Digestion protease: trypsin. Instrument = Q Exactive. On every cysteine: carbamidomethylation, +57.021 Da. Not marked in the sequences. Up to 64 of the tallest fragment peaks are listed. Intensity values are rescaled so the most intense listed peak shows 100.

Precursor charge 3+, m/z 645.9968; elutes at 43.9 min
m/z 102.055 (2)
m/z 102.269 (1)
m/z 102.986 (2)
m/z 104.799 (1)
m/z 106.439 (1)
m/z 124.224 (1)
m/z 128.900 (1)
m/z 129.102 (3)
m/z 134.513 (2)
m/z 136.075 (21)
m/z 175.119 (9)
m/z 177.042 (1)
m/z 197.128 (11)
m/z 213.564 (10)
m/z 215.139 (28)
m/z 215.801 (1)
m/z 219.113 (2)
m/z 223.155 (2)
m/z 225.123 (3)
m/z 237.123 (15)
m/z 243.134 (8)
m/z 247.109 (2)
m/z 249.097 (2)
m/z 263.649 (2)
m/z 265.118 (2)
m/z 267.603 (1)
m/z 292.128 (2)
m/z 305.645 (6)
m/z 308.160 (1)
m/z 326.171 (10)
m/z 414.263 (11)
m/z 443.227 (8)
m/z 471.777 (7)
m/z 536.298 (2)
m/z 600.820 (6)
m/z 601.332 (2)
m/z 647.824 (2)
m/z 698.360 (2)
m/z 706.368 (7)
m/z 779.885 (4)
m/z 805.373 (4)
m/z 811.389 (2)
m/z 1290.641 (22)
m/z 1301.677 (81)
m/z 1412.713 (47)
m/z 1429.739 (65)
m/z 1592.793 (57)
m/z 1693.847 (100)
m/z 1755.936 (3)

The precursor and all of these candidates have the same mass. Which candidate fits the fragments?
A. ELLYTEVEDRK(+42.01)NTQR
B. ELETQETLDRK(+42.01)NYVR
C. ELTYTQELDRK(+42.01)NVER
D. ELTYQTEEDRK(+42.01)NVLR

D (ELTYQTEEDRK(+42.01)NVLR).

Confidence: 0.99
Fragment assignments:
  102.055 a1
  136.075 imm. Y
  175.119 y1
  215.139 a2
  225.123 b2-H2O
  237.123 int TY-CO
  243.134 b2
  247.109 int TY-H2O
  265.118 int TY
  292.128 int YQ
  326.171 b3-H2O
  414.263 y6++
  471.777 y7++
  536.298 y8++
  600.820 y9++
  706.368 y11-H2O++
  1301.677 y10
  1412.713 y11-NH3
  1429.739 y11
  1592.793 y12
  1693.847 y13